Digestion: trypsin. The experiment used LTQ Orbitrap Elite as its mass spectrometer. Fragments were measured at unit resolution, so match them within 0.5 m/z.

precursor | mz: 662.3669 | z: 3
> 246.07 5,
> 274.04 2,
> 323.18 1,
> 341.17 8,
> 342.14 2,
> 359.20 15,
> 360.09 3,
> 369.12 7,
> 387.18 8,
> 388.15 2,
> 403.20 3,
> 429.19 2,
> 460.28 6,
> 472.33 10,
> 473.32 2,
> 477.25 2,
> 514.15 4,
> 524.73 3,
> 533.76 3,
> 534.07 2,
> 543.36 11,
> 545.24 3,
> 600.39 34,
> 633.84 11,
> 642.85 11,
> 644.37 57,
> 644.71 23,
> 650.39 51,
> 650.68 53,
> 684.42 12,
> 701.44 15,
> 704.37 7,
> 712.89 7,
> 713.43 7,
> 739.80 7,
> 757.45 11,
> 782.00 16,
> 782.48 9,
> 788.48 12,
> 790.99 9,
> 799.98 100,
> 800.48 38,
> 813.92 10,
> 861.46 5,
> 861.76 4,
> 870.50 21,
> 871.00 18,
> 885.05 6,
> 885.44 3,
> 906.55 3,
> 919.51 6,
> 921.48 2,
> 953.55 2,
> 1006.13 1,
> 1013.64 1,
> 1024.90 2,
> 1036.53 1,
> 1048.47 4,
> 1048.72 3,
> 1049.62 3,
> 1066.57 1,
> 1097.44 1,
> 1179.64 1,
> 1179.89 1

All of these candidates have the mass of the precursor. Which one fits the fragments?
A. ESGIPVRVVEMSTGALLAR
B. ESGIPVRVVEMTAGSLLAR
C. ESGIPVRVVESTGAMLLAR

Answer: A (ESGIPVRVVEMSTGALLAR). b and y ions matched in the spectrum: 22 for A, 20 for B and 18 for C.

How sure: very strong
Peak annotations: {"359.20": "y3", "472.33": "y4", "543.36": "y5", "600.39": "y6", "701.44": "y7", "788.48": "y8", "1048.47": "y10", "799.98": "y15²⁺", "885.05": "y17²⁺", "274.04": "b3", "387.18": "b4", "1066.57": "b10", "642.85": "b12²⁺", "757.45": "b15²⁺", "813.92": "b16²⁺", "870.50": "b17²⁺", "341.17": "y3-H2O", "790.99": "y15-H2O²⁺", "369.12": "b4-H2O", "633.84": "b12-H2O²⁺", "712.89": "b14-H2O²⁺", "861.46": "b17-H2O²⁺", "684.42": "y7-NH3 or b13-H2O²⁺", "360.09": "y3 iso1", "388.15": "b4 iso1", "473.32": "y4 iso1"}